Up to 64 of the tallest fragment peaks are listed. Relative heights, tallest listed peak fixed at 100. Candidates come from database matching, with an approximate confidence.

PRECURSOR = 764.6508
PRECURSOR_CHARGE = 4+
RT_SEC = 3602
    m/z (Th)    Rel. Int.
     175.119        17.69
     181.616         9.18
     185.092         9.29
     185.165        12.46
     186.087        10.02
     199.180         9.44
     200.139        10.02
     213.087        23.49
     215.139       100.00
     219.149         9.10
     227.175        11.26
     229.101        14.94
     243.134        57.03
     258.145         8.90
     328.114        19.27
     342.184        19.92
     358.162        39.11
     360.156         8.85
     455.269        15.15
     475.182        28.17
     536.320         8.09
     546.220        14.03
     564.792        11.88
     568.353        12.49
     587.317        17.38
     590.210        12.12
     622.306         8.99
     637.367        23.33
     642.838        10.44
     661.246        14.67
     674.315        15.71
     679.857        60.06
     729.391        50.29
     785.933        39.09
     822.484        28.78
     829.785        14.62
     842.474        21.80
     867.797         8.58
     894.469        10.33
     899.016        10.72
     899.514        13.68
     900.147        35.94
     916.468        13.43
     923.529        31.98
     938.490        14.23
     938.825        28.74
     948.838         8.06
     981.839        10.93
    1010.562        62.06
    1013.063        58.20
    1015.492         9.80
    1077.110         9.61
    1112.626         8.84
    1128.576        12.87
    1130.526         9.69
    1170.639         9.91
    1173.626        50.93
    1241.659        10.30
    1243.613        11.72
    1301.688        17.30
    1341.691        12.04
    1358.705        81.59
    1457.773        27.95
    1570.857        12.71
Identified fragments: 175.12 y1 +R; 536.32 y4 +TFI; 637.37 y5 +T; 822.48 y7 +GK; 923.53 y8 +T; 1010.56 y9 +S; 1173.63 y10 +Y; 587.32 y10++; 1301.69 y11 +Q; 1358.71 y12 +G; 679.86 y12++; 1457.77 y13 +V; 729.39 y13++; 1570.86 y14 +L; 785.93 y14++; 842.47 y15++ +L; 899.02 y16++ +I; 1013.06 y18++ +PM; 1077.11 y19++ +K; 1112.63 y20++ +A; 867.80 y23+++ +DFD; 900.15 y24+++ +P; 938.49 y25+++ +D; 243.13 b2 +LE; 358.16 b3 +D; 642.84 y11-NH3++; 1341.69 y12-NH3; 215.14 a2; 185.09 int. DP-CO; 186.09 int. GQ; 199.18 int. IL-CO; 200.14 int. AK; 213.09 int. DP; 227.18 int. IL; 229.10 int. PM; 328.11 int. DPD; 342.18 int. PMI; 360.16 int. PDF; 455.27 int. PMIL; 475.18 int. DPDF; 546.22 int. PDFDA; 568.35 int. PMILL; 674.32 int. PDFDAK; 899.51 y16++ isotope; 938.83 y25+++ isotope
Peptide matches:
#1 LEDPDFDAKPMILLVGQYSTGKTTFIR	very strong, 99%
Modified residues: none
Formula: C139H219N33O42S
Theoretical neutral mass: 3054.5736 Da
Precursor error: +0.2 ppm
Intensity explained: 85%
Bond coverage: 19 of 26
Source protein: AT21416p (Past1, Q8T8W3)
Neutral mass: 3054.574 Da
Residues whose order the peaks leave open: L1-E2, D5-D7, P10-M11, G21-K22, T24-I26

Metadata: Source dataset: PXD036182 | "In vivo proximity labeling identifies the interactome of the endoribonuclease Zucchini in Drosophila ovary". The sample originates from Drosophila melanogaster. Recorded for this sample: material: ovary; genotype: transgenic Zucchini-TurboID; treatment: bait: Zucchini-TurboID; extract: streptavidin-enriched biotinylated peptides. Proteins were digested with trypsin. Which instrument and fragmentation? Orbitrap Eclipse and HCD.